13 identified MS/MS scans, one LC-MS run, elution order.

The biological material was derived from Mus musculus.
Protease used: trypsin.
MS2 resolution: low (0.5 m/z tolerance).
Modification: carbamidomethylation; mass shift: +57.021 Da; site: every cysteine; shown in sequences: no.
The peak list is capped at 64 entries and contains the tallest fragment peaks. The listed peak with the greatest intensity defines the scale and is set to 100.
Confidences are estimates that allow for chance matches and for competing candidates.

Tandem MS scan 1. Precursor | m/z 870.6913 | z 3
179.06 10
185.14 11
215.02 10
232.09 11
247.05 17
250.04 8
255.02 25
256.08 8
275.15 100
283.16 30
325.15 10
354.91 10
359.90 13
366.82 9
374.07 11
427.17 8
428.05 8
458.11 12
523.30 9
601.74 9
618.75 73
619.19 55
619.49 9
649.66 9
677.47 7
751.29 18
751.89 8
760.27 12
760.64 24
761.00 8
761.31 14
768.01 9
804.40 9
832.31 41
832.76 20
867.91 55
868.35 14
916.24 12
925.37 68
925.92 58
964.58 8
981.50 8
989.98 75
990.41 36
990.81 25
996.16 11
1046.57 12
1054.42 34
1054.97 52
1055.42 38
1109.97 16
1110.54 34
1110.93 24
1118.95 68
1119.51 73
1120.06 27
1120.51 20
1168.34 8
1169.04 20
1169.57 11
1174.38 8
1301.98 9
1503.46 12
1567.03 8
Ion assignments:
359.90  y6(2+)
618.75  y11(2+)
760.64  y14(2+) +PAD
832.31  y16(2+) +GS
867.91  y17(2+) +A
925.37  y18(2+) +D
989.98  y19(2+) +E
1054.42  y20(2+) +E
1118.95  y21(2+) +E
1168.34  y22(2+) +V
275.15  b3 +GGC
374.07  b4 +V
761.31  b7 +EEE
751.29  y14-H2O(2+)
1109.97  y21-H2O(2+)
247.05  a3
Possible identities: {"GGCVEEEDAGSPADGCTEAGGCLRR": "90%"}
Calculated mass: 2609.0541 Da
Bonds covered: 10 of 24
Observed mass: 2609.052 Da

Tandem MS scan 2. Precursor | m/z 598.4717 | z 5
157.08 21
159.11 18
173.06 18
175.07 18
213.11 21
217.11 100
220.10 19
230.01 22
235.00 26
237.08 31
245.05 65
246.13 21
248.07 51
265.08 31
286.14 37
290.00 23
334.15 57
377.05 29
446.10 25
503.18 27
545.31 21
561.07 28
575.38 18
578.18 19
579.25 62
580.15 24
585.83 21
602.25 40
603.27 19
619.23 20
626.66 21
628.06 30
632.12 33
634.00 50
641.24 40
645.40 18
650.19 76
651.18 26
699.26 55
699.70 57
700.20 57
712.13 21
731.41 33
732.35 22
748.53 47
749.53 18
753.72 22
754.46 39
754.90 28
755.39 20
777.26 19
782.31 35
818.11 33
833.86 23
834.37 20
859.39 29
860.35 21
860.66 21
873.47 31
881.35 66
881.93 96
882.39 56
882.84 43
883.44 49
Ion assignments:
545.31  y4
602.25  y5 +G
731.41  y6 +E
859.39  y7 +K
881.35  y15(2+)
699.26  y18(3+) +PVH
248.07  b2 +SC
377.05  b3 +E
579.25  b5 +SD
650.19  b6 +A
446.10  b4-H2O
220.10  a2
561.07  b5-H2O or y9(2+)
580.15  b5 13C
603.27  y5 13C
651.18  b6 13C
Possible identities: {"SCESDAPFPVHPGTPECCTKEGLERK": "99%"}
Calculated mass: 2987.3212 Da
Bonds covered: 10 of 25
Observed mass: 2987.322 Da

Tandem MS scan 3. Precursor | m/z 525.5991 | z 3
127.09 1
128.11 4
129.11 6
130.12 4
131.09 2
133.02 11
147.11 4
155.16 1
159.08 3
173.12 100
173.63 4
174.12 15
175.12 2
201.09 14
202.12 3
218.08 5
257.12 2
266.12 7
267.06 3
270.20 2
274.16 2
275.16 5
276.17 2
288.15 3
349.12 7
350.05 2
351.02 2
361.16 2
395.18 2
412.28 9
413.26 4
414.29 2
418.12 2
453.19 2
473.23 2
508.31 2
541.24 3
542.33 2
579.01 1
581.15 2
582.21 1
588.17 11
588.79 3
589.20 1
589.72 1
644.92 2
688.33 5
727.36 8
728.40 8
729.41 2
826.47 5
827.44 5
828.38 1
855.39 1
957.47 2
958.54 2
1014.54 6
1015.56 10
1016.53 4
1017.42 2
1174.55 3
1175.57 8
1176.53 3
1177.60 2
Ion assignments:
147.11  y1 +K
275.16  y2 +K
412.28  y3 +H
541.24  y4 +E
727.36  y5 +W
826.47  y6 +V
957.47  y7 +M
1014.54  y8 +G
1174.55  y9 +C
588.17  y9(2+)
688.33  y11(2+) +SL
201.09  b2 +SL
288.15  b3 +S
129.11  y1-H2O
173.12  a2
159.08  W immonium
Possible identities: {"SLSLCGMVWEHKK": "99%"}
Calculated mass: 1573.7745 Da
Bonds covered: 11 of 12
Observed mass: 1573.775 Da

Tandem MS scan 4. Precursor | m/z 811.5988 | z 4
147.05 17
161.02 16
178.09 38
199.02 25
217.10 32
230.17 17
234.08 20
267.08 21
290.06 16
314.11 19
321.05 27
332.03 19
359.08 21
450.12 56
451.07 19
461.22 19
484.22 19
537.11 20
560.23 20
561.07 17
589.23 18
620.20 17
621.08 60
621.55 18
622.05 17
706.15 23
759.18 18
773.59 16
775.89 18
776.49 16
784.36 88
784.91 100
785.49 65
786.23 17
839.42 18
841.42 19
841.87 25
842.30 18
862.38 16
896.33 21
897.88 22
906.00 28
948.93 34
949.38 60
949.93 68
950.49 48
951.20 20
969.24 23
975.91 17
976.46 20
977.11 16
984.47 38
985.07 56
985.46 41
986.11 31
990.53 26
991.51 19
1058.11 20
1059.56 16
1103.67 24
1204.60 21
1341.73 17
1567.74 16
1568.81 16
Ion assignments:
147.05  y1 +K
234.08  y2 +S
461.22  y4 +NL
589.23  y5 +Q
862.38  y7 +IC
990.53  y8 +K
1103.67  y9 +I
1204.60  y10 +T
1341.73  y11 +H
1567.74  y13 +PE
784.91  y13(2+)
841.42  y14(2+) +L
949.38  y16(2+) +SE
984.47  y17(2+) +A
1058.11  y18(2+) +M[Oxidation]
759.18  y19(3+) +C
321.05  b2 +CC
161.02  b2(2+)
450.12  b3 +E
537.11  b4 +S
969.24  b8
217.10  y2-NH3
620.20  b5-H2O
451.07  b3 13C
991.51  y8 13C
1568.81  y13 13C
Possible identities: {"CCESTSEDCM[Oxidation]ASELPEHTIKICQNLSK": "99%"}
Calculated mass: 3242.3658 Da
Bonds covered: 18 of 26
Observed mass: 3242.366 Da

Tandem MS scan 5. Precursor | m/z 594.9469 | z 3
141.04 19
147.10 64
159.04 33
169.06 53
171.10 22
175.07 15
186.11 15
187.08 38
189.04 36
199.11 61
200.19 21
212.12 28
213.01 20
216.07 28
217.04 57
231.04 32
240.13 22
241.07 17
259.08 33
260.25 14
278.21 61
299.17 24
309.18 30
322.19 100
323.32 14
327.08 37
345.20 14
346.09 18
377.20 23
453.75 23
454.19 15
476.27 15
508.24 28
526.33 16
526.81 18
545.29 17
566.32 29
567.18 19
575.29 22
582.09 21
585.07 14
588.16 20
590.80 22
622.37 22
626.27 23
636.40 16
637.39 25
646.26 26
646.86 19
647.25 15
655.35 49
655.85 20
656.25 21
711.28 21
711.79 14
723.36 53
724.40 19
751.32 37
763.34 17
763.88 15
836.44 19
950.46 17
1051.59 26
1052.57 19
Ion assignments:
147.10  y1 +K
278.21  y2 +M
377.20  y3 +V
189.04  y3(2+)
508.24  y4 +M
636.40  y5 +K
723.36  y6 +S
836.44  y7 +L
950.46  y8 +N
1051.59  y9 +T
526.33  y9(2+)
590.80  y10(2+) +E
655.35  y11(2+) +E
763.34  y13(2+) +SE
187.08  b2 +EG
345.20  b4 +AS
169.06  b2-H2O
240.13  b3-H2O
327.08  b4-H2O
159.04  a2
724.40  y6 13C
1052.57  y9 13C
Possible identities: {"EGASEEETNLSKMVMK": "99%"}
Calculated mass: 1781.8176 Da
Bonds covered: 14 of 15
Observed mass: 1781.819 Da

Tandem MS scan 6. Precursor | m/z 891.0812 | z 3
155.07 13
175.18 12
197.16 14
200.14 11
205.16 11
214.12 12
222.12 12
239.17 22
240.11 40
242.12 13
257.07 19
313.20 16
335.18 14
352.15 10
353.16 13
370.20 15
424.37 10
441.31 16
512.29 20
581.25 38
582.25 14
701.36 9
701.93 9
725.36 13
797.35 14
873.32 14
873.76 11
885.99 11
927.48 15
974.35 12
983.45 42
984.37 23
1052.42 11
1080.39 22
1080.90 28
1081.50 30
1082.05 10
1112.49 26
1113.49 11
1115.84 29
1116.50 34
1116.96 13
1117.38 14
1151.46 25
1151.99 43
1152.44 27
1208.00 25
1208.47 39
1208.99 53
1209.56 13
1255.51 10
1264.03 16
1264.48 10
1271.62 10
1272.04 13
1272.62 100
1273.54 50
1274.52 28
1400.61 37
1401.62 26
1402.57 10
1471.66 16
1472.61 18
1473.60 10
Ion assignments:
175.18  y1 +R
335.18  y2 +C
581.25  y4 +FV
797.35  y6 +TD
983.45  y8 +GE
1112.49  y9 +E
1400.61  y11 +KC
1471.66  y12 +A
974.35  y16(2+)
1052.42  y18(2+) +GV
701.93  y18(3+)
1080.90  y19(2+) +G
1151.99  y21(2+) +AA
1208.47  y22(2+) +L
1272.04  y23(2+) +Q
370.20  b3 +KQL
441.31  b4 +A
512.29  b5 +A
725.36  b8 +GGV
927.48  b10 +SD
1271.62  b13 +CLA
873.76  b17(2+)
1255.51  y10-NH3
239.17  b2-H2O
240.11  b2-NH3
352.15  b3-H2O
353.16  b3-NH3
257.07  b2 or b5(2+)
582.25  y4 13C
984.37  y8 13C
1113.49  y9 13C
1401.62  y11 13C
1472.61  y12 13C
Possible identities: {"KQLAAGGVSDCLAKCEGETDFVCR": "99%"}
Calculated mass: 2670.2200 Da
Bonds covered: 17 of 23
Observed mass: 2670.222 Da

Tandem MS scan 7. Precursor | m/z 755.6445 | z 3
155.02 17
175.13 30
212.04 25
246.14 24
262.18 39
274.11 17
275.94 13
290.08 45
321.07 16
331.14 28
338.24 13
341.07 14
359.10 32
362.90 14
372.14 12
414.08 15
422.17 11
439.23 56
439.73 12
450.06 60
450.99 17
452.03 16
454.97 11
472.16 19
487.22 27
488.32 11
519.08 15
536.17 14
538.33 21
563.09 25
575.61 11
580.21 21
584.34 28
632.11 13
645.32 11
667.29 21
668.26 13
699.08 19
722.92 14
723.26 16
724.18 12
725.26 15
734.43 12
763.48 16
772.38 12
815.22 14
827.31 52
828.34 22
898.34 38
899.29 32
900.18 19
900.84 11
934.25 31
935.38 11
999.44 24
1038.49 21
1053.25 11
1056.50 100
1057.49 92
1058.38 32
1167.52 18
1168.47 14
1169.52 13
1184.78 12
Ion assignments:
175.13  y1 +R
338.24  y2 +Y
439.23  y3 +T
538.33  y4 +V
667.29  y5 +E
827.31  y6 +C
898.34  y7 +A
999.44  y8 +T
1056.50  y9 +G
1053.25  y18(2+)
290.08  b2 +CE
450.06  b3 +C
563.09  b4 +I
934.25  b8
1038.49  y9-H2O
1167.52  y10-NH3
262.18  a2
422.17  y3-NH3 or a3
723.26  b5 or y13(2+)
450.99  b3 13C
828.34  y6 13C
935.38  b8 13C
1168.47  y10-NH3 13C
Possible identities: {"CECICPGGFQGTACEVTYR": "99%"}
Calculated mass: 2263.9119 Da
Bonds covered: 14 of 18
Observed mass: 2263.912 Da

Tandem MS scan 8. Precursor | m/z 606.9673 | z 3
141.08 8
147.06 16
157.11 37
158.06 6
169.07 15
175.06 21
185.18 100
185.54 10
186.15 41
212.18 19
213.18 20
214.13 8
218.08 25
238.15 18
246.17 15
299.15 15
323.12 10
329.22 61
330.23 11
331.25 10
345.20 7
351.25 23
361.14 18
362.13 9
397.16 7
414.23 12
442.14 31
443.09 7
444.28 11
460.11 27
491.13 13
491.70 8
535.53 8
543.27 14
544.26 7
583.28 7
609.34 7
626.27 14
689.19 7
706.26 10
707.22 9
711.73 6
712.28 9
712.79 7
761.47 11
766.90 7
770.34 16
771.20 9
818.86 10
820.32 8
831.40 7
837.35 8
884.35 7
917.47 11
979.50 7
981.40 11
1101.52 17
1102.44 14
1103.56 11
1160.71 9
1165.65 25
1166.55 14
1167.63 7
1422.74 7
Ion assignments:
175.06  y1 +R
361.14  y3 +AD
460.11  y4 +V
770.34  y6 +YM[Oxidation]
884.35  y7 +N
981.40  y8 +P
491.13  y8(2+)
1165.65  y10 +PS
583.28  y10(2+)
213.18  b2 +VI
157.11  y1-H2O
917.47  b9-H2O
185.18  a2
771.20  y6 13C
1166.55  y10 13C
Possible identities: {"VIPACLPSPNYM[Oxidation]VADR": "99%"}
Calculated mass: 1817.8804 Da
Bonds covered: 8 of 15
Observed mass: 1817.880 Da

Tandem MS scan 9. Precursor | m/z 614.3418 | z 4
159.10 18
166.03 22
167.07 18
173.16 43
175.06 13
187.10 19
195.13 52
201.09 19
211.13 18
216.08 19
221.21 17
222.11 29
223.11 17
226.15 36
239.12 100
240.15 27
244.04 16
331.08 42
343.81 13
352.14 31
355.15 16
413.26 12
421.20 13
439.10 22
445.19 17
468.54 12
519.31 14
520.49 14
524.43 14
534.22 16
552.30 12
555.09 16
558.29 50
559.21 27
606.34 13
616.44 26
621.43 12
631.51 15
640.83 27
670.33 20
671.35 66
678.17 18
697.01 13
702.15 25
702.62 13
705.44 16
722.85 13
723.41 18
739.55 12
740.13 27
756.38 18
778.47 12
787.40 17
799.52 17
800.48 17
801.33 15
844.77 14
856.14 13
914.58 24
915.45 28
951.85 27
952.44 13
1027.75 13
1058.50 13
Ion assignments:
175.06  y1 +R
331.08  y3 +GV
558.29  y5 +NI
671.35  y6 +I
799.52  y7 +K
914.58  y8 +D
1027.75  y9 +L
722.85  y13(2+)
844.77  y15(2+) +DQ
951.85  y17(2+) +SK
239.12  b2 +TH
352.14  b3 +I
439.10  b4 +S
552.30  b5 +I
421.20  b4-H2O
534.22  b5-H2O
Possible identities: {"THISISKDQFQAALDKINIGVR": "99%"}
Calculated mass: 2453.3391 Da
Bonds covered: 13 of 21
Observed mass: 2453.338 Da

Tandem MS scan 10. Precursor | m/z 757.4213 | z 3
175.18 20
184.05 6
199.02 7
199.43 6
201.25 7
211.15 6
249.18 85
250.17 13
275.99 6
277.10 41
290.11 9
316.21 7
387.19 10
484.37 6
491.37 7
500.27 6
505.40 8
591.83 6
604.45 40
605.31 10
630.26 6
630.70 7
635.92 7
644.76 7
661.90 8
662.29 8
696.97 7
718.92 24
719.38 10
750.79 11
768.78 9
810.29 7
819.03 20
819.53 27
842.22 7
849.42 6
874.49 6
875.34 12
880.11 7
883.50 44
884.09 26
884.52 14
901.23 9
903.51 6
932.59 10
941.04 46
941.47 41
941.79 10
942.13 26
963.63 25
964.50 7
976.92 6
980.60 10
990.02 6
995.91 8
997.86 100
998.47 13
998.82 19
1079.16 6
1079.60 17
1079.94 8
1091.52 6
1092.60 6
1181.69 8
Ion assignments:
175.18  y1 +R
387.19  y3 +VL
883.50  y7
980.60  y8 +P
604.45  y10(2+) +NI
662.29  y11(2+) +D
718.92  y12(2+) +N
768.78  y13(2+) +V
819.03  y14(2+) +T
941.04  y16(2+) +DE
997.86  y17(2+) +I
1079.16  y18(2+) +Y
277.10  b2 +LY
750.79  b13(2+)
963.63  y8-NH3
874.49  y15-H2O(2+)
249.18  a2
964.50  y8-NH3 13C
Possible identities: {"LYIDETVNDNIPLNLRVLR": "99%"}
Calculated mass: 2269.2430 Da
Bonds covered: 13 of 18
Observed mass: 2269.242 Da

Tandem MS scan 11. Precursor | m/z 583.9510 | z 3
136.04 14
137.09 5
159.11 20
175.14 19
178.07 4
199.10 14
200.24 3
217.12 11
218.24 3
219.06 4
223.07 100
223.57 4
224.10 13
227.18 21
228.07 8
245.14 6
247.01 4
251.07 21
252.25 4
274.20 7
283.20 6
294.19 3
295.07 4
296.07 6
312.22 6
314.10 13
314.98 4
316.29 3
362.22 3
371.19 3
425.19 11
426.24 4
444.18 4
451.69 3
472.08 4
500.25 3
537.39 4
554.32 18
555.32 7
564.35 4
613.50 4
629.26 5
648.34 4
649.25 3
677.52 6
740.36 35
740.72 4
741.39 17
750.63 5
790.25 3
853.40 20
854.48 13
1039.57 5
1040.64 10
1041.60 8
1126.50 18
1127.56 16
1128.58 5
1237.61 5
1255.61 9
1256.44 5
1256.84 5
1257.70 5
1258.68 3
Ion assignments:
175.14  y1 +R
312.22  y2 +H
425.19  y3 +I
554.32  y4 +E
740.36  y5 +W
853.40  y6 +L
1039.57  y7 +W
1126.50  y8 +S
1255.61  y9 +E
251.07  b2 +SY
294.19  y2-H2O
1237.61  y9-H2O
223.07  a2
136.04  Y immonium
159.11  W immonium
426.24  y3 13C
555.32  y4 13C
854.48  y6 13C
1127.56  y8 13C
1256.44  y9 13C
Possible identities: {"SYFPESWLWEIHR": "99%"}
Calculated mass: 1748.8311 Da
Bonds covered: 10 of 12
Observed mass: 1748.831 Da

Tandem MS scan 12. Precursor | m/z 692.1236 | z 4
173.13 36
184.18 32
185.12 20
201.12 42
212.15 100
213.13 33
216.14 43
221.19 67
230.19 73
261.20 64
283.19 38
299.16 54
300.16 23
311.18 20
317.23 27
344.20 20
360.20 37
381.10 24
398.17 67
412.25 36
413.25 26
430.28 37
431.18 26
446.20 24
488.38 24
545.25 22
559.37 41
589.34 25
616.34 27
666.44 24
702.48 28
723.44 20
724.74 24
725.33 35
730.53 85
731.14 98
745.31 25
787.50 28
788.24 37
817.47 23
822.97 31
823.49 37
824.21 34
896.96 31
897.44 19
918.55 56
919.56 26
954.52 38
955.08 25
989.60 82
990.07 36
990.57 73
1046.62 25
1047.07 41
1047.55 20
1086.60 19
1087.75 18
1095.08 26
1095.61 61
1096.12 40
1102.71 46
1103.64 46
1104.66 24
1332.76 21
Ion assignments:
261.20  y2 +NK
360.20  y3 +V
488.38  y4 +K
589.34  y5 +T
702.48  y6 +L
817.47  y7 +D
918.55  y8 +T
989.60  y9 +A
1102.71  y10 +L
666.44  y12(2+) +TK
723.44  y13(2+) +I
787.50  y14(2+) +E
822.97  y15(2+) +A
896.96  y16(2+) +F
954.52  y17(2+) +D
1046.62  y19(2+) +NA
1095.08  y20(2+) +P
730.53  y20(3+)
201.12  b2 +LS
430.28  b4 +QT
311.18  b3-H2O
412.25  b4-H2O
173.13  a2
919.56  y8 13C
Possible identities: {"LSQTFPNADFAEITKLATDLTKVNK": "99%"}
Calculated mass: 2764.4647 Da
Bonds covered: 19 of 24
Observed mass: 2764.465 Da

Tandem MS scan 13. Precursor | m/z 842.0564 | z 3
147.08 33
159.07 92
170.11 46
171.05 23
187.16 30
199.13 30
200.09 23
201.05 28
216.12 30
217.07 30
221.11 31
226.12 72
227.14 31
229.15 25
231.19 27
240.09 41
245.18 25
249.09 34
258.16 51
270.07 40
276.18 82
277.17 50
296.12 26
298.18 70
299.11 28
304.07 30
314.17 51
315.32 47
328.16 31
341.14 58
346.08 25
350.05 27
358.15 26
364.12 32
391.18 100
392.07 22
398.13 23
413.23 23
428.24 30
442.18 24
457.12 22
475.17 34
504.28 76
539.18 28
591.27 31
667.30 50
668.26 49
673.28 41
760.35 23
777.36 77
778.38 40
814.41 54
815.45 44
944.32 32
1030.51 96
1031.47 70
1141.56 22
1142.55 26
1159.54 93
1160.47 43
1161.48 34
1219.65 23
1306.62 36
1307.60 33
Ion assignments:
147.08  y1 +K
276.18  y2 +E
391.18  y3 +D
504.28  y4 +L
667.30  y5 +Y
814.41  y6 +F
1030.51  y8 +SE
1159.54  y9 +E
1306.62  y10 +F
428.24  b3 +WKI
777.36  b6 +SFD
1141.56  y9-H2O
1142.55  y9-NH3
298.18  b2-NH3
760.35  b6-NH3
258.16  b4(2+) or y2-H2O
159.07  W immonium
392.07  y3 13C
778.38  b6 13C
1031.47  y8 13C
1160.47  y9 13C
1307.60  y10 13C
Possible identities: {"WKISFDPQDTFESEFYLDEK": "99%"}
Calculated mass: 2523.1482 Da
Bonds covered: 11 of 19
Observed mass: 2523.147 Da